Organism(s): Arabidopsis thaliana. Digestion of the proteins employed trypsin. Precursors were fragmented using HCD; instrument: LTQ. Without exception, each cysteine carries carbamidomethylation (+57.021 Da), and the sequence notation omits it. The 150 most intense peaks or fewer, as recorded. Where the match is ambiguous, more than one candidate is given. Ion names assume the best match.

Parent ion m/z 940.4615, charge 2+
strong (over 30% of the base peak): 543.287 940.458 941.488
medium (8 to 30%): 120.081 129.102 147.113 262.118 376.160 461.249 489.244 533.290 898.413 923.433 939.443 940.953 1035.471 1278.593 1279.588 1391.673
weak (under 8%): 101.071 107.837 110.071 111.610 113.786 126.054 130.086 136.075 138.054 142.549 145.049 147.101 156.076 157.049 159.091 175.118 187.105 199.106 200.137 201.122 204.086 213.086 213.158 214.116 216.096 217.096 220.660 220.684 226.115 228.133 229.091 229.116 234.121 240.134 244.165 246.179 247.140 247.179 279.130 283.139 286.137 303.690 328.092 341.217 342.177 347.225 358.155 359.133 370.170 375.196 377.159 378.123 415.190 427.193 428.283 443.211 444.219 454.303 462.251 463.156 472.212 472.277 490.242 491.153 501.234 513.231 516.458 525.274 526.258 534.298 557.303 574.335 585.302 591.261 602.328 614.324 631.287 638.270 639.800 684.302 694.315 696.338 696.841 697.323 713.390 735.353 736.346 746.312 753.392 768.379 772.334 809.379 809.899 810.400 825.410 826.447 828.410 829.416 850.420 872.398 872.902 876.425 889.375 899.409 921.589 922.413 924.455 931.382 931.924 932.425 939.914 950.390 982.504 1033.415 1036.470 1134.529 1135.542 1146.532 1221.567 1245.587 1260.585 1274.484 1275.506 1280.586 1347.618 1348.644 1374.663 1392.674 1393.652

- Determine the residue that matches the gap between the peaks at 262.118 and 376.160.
  Peak-to-peak difference 114.042; matches asparagine (N), residue mass 114.043.

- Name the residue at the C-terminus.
  K (lysine).

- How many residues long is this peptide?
  Number of residues: 17.

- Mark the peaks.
  147.113: y1
246.179: y2
347.225: y3
533.290: y5
735.353: y7
898.413: y8
1035.471: y9
1134.529: y10
1221.567: y11
1278.593: y12
639.800: y12^2
1391.673: y13
696.338: y13^2
809.899: y15^2
262.118: b2
376.160: b3
489.244: b4
602.328: b5
982.504: b9
1347.618: b12
129.102: y1-H2O
130.086: y1-NH3
631.287: y6-NH3
1260.585: y12-H2O
1374.663: y13-NH3
358.155: b3-H2O
359.133: b3-NH3
472.212: b4-NH3
585.302: b5-NH3
828.410: b8-NH3
694.315: b13-NH3^2
234.121: a2
461.249: a4
574.335: a5
940.458: p^2
187.105: internal SV
200.137: internal NL-CO
201.122: internal TV
228.133: internal NL
229.091: internal NN
341.217: internal NLI
342.177: internal NNL
110.071: imm. H
120.081: imm. F
136.075: imm. Y
462.251: a4 M+1
534.298: y5 M+1
696.841: y13^2 M+1
810.400: y15^2 M+1
829.416: b8-NH3 M+1
899.409: y8 M+1
940.953: p^2 M+1
1036.470: y9 M+1
1135.542: y10 M+1
1279.588: y12 M+1
1280.586: y12 M+2
1392.674: y13 M+1

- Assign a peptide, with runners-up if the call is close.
  FNNLIGSVHYSDGETVK
Posterior probability: 99%
Could also be: none